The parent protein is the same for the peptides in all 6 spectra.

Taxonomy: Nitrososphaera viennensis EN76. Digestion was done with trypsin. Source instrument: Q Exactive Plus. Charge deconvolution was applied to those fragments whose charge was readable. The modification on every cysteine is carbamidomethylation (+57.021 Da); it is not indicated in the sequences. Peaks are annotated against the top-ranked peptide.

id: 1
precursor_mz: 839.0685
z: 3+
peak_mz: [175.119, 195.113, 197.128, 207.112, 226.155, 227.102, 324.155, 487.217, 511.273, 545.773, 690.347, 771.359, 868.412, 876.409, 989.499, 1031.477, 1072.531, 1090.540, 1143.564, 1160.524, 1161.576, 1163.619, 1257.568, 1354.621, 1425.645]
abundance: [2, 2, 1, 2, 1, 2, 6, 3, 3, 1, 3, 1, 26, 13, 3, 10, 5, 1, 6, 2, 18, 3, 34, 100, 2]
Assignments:
| m/z | ion |
|---|---|
| 175.119 | y1 +R |
| 511.273 | y4 +HAQ |
| 771.359 | y6 +ME |
| 868.412 | y7 +P |
| 1031.477 | y8 +Y |
| 1160.524 | y9 +E |
| 1257.568 | y10 +P |
| 1354.621 | y11 +P |
| 1425.645 | y12 +A |
| 690.347 | b6 |
| 876.409 | b8 +GE |
| 989.499 | b9 +I |
| 1090.540 | b10 +T |
| 545.773 | b10++ |
| 1161.576 | b11 +A |
| 1072.531 | b10-H2O |
| 1143.564 | b11-H2O |
| 195.113 | internal-PP |
| 226.155 | internal-PK |
| 227.102 | internal-PE |
| 324.155 | internal-PPE |
| 487.217 | internal-PPEY |
Possible sequences:
  SPKEFTGEITAPPEYPMEHAQR [0.99]

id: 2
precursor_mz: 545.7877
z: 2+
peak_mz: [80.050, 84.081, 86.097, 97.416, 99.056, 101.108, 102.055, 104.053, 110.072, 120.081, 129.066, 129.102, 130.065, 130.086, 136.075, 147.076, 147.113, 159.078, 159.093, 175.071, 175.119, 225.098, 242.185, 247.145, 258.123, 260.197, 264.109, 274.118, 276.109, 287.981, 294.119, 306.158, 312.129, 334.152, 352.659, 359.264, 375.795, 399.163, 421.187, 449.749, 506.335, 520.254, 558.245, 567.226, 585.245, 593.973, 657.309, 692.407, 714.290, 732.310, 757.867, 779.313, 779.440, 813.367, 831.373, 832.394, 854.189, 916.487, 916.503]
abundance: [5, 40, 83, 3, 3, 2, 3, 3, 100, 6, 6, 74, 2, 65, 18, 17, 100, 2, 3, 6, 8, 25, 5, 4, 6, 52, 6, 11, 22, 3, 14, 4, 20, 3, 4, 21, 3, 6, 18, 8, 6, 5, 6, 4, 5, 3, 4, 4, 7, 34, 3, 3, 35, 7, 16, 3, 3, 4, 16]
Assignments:
| m/z | ion |
|---|---|
| 147.113 | y1 +K |
| 260.197 | y2 +L |
| 359.264 | y3 +V |
| 506.335 | y4 +F |
| 692.407 | y5 +W |
| 779.440 | y6 +S |
| 916.503 | y7 +H |
| 175.071 | b2 +SS |
| 312.129 | b3 +H |
| 399.163 | b4 +S |
| 585.245 | b5 +W |
| 732.310 | b6 +F |
| 831.373 | b7 +V |
| 129.102 | y1-H2O |
| 130.086 | y1-NH3 |
| 242.185 | y2-H2O |
| 449.749 | y7-H2O++ |
| 294.119 | b3-H2O |
| 567.226 | b5-H2O |
| 714.290 | b6-H2O |
| 813.367 | b7-H2O |
| 147.076 | a2 |
| 225.098 | internal-SH |
| 247.145 | internal-FV |
| 274.118 | internal-SW |
| 306.158 | internal-WF-CO |
| 334.152 | internal-WF |
| 421.187 | internal-SWF |
| 520.254 | internal-SWFV |
| 558.245 | internal-HSWF |
| 84.081 | immonium K-NH3 |
| 86.097 | immonium L/I |
| 101.108 | immonium K |
| 110.072 | immonium H |
| 120.081 | immonium F |
| 159.093 | immonium W |
Possible sequences:
  SSHSWFVLK [0.99]

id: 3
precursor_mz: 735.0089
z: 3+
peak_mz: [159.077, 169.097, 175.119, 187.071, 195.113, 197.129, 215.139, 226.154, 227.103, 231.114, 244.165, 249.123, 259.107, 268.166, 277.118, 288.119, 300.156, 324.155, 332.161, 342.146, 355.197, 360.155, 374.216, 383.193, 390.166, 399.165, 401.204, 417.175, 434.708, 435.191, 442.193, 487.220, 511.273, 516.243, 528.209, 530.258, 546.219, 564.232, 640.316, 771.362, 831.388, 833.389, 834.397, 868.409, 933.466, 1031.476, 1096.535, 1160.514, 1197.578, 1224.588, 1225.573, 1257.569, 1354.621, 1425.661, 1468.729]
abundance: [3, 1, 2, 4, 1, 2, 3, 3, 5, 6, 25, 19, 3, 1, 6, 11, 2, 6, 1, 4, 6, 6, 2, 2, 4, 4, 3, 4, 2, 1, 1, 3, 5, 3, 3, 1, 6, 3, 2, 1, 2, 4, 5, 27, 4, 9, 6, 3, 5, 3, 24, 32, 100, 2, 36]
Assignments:
| m/z | ion |
|---|---|
| 175.119 | y1 +R |
| 374.216 | y3 +AQ |
| 511.273 | y4 +H |
| 640.316 | y5 +E |
| 771.362 | y6 +M |
| 868.409 | y7 +P |
| 434.708 | y7++ |
| 1031.476 | y8 +Y |
| 516.243 | y8++ |
| 1160.514 | y9 +E |
| 1257.569 | y10 +P |
| 1354.621 | y11 +P |
| 1425.661 | y12 +A |
| 277.118 | b2 +EF |
| 435.191 | b4 +TG |
| 564.232 | b5 +E |
| 259.107 | b2-H2O |
| 360.155 | b3-H2O |
| 417.175 | b4-H2O |
| 546.219 | b5-H2O |
| 831.388 | b8-H2O |
| 249.123 | a2 |
| 159.077 | internal-TG |
| 169.097 | internal-AP |
| 187.071 | internal-GE |
| 195.113 | internal-PP |
| 197.129 | internal-IT-H2O |
| 215.139 | internal-IT |
| 227.103 | internal-PE |
| 288.119 | internal-TGE |
| 300.156 | internal-GEI |
| 324.155 | internal-PPE |
| 390.166 | internal-PEY |
| 401.204 | internal-TGEI |
| 487.220 | internal-PPEY |
Possible sequences:
  EFTGEITAPPEYPMEHAQR [0.99]

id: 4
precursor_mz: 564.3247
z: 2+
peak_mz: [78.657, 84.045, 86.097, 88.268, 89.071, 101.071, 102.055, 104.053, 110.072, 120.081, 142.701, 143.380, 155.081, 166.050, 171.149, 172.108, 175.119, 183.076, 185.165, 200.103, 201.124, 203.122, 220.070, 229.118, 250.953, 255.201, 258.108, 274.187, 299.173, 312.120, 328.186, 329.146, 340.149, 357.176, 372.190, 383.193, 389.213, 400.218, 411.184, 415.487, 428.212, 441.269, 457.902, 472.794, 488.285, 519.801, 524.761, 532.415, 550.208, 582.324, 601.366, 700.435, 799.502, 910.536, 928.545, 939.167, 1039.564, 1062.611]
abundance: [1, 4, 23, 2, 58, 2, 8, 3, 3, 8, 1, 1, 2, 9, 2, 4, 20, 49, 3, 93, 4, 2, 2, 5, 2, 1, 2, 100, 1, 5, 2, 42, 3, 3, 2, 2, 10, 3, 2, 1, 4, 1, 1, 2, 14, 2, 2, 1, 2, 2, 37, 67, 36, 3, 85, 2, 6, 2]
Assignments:
| m/z | ion |
|---|---|
| 175.119 | y1 +R |
| 274.187 | y2 +V |
| 389.213 | y3 +D |
| 488.285 | y4 +V |
| 601.366 | y5 +L |
| 700.435 | y6 +V |
| 799.502 | y7 +V |
| 928.545 | y8 +E |
| 200.103 | b2 +AQ |
| 329.146 | b3 +E |
| 428.212 | b4 +V |
| 372.190 | y3-NH3 |
| 910.536 | y8-H2O |
| 519.801 | y9-H2O++ |
| 183.076 | b2-NH3 |
| 312.120 | b3-NH3 |
| 411.184 | b4-NH3 |
| 172.108 | a2 |
| 400.218 | a4 |
| 201.124 | internal-EV-CO |
| 229.118 | internal-EV |
| 258.108 | internal-QE |
| 328.186 | internal-EVV |
| 357.176 | internal-QEV |
| 441.269 | internal-EVVL |
| 84.045 | immonium E-H2O |
| 86.097 | immonium L/I |
| 101.071 | immonium Q |
| 102.055 | immonium E |
Possible sequences:
  AQEVVLVDVR [0.99]

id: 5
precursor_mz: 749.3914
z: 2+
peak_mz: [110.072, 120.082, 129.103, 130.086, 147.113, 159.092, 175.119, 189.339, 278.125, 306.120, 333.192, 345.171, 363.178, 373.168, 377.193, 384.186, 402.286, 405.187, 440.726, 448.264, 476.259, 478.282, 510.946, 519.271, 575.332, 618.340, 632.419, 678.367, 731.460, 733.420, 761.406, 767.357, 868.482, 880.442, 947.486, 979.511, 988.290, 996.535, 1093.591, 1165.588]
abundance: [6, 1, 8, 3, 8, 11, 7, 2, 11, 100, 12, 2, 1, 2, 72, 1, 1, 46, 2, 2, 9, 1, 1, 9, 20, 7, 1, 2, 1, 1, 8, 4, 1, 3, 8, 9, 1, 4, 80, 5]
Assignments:
| m/z | ion |
|---|---|
| 147.113 | y1 +K |
| 333.192 | y2 +W |
| 519.271 | y3 +W |
| 618.340 | y4 +V |
| 868.482 | y6 +HL |
| 996.535 | y8 +GA |
| 1093.591 | y9 +P |
| 306.120 | b3 +[Gln->pyro-Glu]-QGH |
| 405.187 | b4 +V |
| 767.357 | b8 |
| 384.186 | b8++ |
| 880.442 | b9 +L |
| 440.726 | b9++ |
| 979.511 | b10 +V |
| 1165.588 | b11 +W |
| 129.103 | y1-H2O |
| 130.086 | y1-NH3 |
| 278.125 | a3 |
| 377.193 | a4 |
| 345.171 | internal-WW-CO |
| 363.178 | internal-PGAH |
| 373.168 | internal-WW |
| 476.259 | internal-PGAHL |
| 575.332 | internal-PGAHLV |
| 110.072 | immonium H |
| 159.092 | immonium W |
Possible sequences:
  [Gln->pyro-Glu]-QGHVPGAHLVWWK [0.99]

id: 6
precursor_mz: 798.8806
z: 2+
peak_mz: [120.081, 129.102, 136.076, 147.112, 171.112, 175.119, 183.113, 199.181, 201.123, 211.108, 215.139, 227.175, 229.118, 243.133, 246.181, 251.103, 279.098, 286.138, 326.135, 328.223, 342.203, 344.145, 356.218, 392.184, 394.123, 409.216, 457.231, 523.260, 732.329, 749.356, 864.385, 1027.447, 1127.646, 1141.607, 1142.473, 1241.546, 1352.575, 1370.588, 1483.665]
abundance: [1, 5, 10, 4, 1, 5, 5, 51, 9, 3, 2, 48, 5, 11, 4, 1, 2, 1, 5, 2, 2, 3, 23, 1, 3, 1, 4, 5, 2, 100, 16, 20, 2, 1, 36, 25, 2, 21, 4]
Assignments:
| m/z | ion |
|---|---|
| 175.119 | y1 +R |
| 409.216 | y3 +AY |
| 523.260 | y4 +N |
| 749.356 | y6 +PE |
| 864.385 | y7 +D |
| 1027.447 | y8 +Y |
| 1142.473 | y9 +D |
| 1241.546 | y10 +V |
| 1370.588 | y11 +E |
| 1483.665 | y12 +L |
| 227.175 | b2 +IL |
| 356.218 | b3 +E |
| 732.329 | y6-NH3 |
| 1352.575 | y11-H2O |
| 199.181 | a2 |
| 328.223 | a3 |
| 201.123 | internal-EV-CO |
| 211.108 | internal-EV-H2O |
| 215.139 | internal-LE-CO |
| 229.118 | internal-EV |
| 243.133 | internal-LE |
| 251.103 | internal-DY-CO |
| 279.098 | internal-DY |
| 326.135 | internal-EVD-H2O |
| 342.203 | internal-LEV |
| 344.145 | internal-EVD |
| 394.123 | internal-DYD |
| 457.231 | internal-LEVD |
| 136.076 | immonium Y |
Possible sequences:
  ILEVDYDPENAYR [0.99]

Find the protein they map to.
Sulfurtransferase (NVIE_000340, A0A060HM05).

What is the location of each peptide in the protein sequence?
ILEVDYDPENAYR (50-62), QGHVPGAHLVWWK (63-75), AQEVVLVDVR (185-194), SPKEFTGEITAPPEYPMEHAQR (195-216), EFTGEITAPPEYPMEHAQR (198-216), SSHSWFVLK (270-278).

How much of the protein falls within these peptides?
They cover 67 of 306 residues (22%).